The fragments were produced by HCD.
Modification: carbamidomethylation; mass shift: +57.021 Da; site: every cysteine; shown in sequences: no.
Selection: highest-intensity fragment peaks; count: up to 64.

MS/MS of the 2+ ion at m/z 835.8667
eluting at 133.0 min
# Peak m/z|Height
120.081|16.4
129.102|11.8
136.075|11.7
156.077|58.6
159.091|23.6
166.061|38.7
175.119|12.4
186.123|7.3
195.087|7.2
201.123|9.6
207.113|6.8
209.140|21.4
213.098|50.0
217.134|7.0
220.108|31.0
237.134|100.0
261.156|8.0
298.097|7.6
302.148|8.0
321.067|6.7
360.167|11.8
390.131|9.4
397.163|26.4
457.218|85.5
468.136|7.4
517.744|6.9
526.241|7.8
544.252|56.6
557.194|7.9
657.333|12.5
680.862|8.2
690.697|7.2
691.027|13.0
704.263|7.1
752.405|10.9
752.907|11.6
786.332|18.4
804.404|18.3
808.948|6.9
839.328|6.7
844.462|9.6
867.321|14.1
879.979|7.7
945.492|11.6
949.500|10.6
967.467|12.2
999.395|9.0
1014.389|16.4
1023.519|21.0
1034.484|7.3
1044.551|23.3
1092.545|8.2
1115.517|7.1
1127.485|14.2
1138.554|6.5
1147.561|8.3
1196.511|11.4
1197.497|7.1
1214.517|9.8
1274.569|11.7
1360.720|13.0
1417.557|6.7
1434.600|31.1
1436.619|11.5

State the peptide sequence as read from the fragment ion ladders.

The precursor ion (m/z 835.8667, charge 2+) has a neutral mass of 1669.719 Da.

From the C-terminus, the y series, with water plus one proton (19.018) as its origin:
y1 156.077: +137.059 = H
y2 213.098: +57.021 = G
y3 360.167: +147.069 = F
y4 457.218: +97.051 = P
y5 544.252: +87.034 = S
y6 657.333: +113.081 = L/I
y7 804.404: +147.071 = F
y8 967.467: +163.063 = Y
y10 1274.569: +307.102 = a gap that could be C(+57.02) + F
y11 1434.600: +160.031 = C(+57.02)
The whole peptide (MH+) lies 236.13 above the last y ion, matching a gap that could be H + V

b ladder as read from the N-terminus, with a proton (1.007) as the base:
b2 237.134: +236.127 = a gap that could be H + V
b3 397.163: +160.029 = C(+57.02)
b4 557.194: +160.031 = C(+57.02)
b5 704.263: +147.069 = F
b6 867.321: +163.058 = Y
b7 1014.389: +147.068 = F
b8 1127.485: +113.096 = L/I
b9 1214.517: +87.032 = S

These steps get as far as [236.127]CCFYFLSPFGH, leaving the gaps open. Each L may be isoleucine.

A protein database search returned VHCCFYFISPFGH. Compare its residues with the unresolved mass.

236.127 = VH (calculated 236.127)
Calculated mass 1669.717 Da; observed 1669.719 Da.

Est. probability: 0.99
Peak annotations:
- b2, 237.134
- y4, 457.218
- y1, 156.077
- y5, 544.252
- y2, 213.098
- y11, 1434.600
- b3, 397.163
- a2, 209.140
- y12^2, 786.332
- y7, 804.404
- imm. F, 120.081
- b7, 1014.389
- b8, 1127.485
- b6, 867.321
- y6, 657.333
- y8, 967.467
- y3, 360.167
- y10, 1274.569
- imm. Y, 136.075
- b9-H2O, 1196.511
- b9, 1214.517
- IS internal, 201.123
- PFG internal, 302.148
- b4, 557.194
- y5-H2O, 526.241
- HC internal, 298.097
- CCF internal, 468.136
- y2-H2O, 195.087
- b5, 704.263
- a6, 839.328
- CC internal, 321.067